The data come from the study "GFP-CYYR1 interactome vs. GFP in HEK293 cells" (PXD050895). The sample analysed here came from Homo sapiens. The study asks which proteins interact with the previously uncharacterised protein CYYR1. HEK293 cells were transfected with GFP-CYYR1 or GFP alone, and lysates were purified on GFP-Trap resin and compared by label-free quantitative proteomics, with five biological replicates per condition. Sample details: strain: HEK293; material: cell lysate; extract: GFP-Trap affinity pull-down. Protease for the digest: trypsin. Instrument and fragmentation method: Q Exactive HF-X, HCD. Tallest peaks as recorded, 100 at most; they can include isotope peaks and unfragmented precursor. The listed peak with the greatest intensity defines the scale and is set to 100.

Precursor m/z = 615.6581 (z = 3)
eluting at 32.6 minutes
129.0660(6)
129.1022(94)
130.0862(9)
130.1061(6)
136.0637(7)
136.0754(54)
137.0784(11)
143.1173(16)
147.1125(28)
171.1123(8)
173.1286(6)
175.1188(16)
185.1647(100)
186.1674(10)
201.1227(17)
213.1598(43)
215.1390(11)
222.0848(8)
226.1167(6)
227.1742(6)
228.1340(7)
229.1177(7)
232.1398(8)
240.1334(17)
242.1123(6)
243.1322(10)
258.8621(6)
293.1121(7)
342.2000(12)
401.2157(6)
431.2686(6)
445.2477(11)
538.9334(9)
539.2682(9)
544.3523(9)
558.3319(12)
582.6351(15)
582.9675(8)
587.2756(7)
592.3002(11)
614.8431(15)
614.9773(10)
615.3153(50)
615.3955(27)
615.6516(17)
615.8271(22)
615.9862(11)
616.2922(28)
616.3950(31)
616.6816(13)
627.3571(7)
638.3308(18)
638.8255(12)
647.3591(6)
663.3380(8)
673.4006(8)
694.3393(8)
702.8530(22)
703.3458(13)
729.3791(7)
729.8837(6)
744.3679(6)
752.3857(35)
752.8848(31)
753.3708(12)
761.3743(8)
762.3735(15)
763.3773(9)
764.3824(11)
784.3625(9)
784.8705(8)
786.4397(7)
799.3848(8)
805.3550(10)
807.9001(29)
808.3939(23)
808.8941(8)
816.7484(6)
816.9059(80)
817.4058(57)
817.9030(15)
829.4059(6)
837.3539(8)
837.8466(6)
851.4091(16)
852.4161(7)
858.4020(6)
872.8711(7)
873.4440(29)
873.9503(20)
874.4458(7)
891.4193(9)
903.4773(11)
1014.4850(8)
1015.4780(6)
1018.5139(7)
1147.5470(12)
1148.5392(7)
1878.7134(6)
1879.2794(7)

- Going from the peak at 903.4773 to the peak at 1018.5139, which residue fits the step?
  Observed difference: 115.0366. Matching residue: aspartate (D). Residue mass: 115.0269.

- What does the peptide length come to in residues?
  15 residues.

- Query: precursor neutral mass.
  The m/z less the proton mass (1.00728), all multiplied by 3, is 1843.952 Da.

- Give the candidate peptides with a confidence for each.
  VLEVEKEDTEELRQK (0.99)

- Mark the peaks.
  y(1)-H2O = 129.10, y(1)-NH3 = 130.09, y(1)-H2O iso1 = 130.11, y(1) = 147.11, a(2) = 185.16, a(2) iso1 = 186.17, b(2) = 213.16, b(3) = 342.20, y(3) = 431.27, y(4) = 544.35, y(14)^3 = 582.64, y(14)^3 iso1 = 582.97, y(10)^2 = 638.33, y(5) = 673.40, y(11)-NH3^2 = 694.34, y(11)^2 = 702.85, y(12)^2 = 752.39, y(12)^2 iso1 = 752.88, y(13)-H2O^2 = 807.90, y(13)^2 = 816.91, y(13)^2 iso1 = 817.41, y(13)^2 iso2 = 817.90, y(14)^2 = 873.44, y(14)^2 iso1 = 873.95, y(14)^2 iso2 = 874.45, y(7) = 903.48, y(8) = 1018.51, y(9) = 1147.55